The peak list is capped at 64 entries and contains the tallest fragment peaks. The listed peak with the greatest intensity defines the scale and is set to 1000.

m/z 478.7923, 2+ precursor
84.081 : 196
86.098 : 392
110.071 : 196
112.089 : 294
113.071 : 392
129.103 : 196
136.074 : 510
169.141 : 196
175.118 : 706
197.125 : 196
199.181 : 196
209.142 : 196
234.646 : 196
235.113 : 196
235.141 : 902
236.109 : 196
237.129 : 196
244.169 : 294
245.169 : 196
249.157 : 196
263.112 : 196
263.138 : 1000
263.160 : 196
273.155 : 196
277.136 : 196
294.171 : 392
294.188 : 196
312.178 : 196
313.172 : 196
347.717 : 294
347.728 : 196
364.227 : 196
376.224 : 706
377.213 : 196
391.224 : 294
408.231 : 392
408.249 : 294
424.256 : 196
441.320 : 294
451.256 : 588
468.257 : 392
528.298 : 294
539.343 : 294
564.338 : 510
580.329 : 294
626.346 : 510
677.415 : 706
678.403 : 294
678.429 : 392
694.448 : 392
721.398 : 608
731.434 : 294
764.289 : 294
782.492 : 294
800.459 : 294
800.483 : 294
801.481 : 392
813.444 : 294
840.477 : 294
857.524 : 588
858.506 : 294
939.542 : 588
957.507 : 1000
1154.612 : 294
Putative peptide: VYLIHRR
Match probability: 99%
Chemical formula: C44H73N15O9; Calculated mass: 955.5716 Da; Mass error: -1.6 ppm; Intensity explained: 41%; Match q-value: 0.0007; Protein: Thioredoxin reductase (trxB, P56431); Protein's organism: Helicobacter pylori; Order taken from the database: I4-H5
Fragment ions: 175.118: y1 | 694.448: y5 | 347.728: y5^2+ | 857.524: y6 | 263.138: b2 | 376.224: b3 | 626.346: b5 | 782.492: b6 | 451.256: y3-17 | 564.338: y4-17 | 677.415: y5-17 | 840.477: y6-17 | 235.141: a2 | 86.098: immonium L/I | 110.071: immonium H | 112.089: immonium R-17 | 136.074: immonium Y | 678.429: y5-17 isotope

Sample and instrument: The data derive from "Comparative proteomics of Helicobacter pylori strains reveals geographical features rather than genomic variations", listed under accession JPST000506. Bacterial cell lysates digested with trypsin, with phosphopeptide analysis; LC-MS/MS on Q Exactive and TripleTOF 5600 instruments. The digest was prepared with trypsin.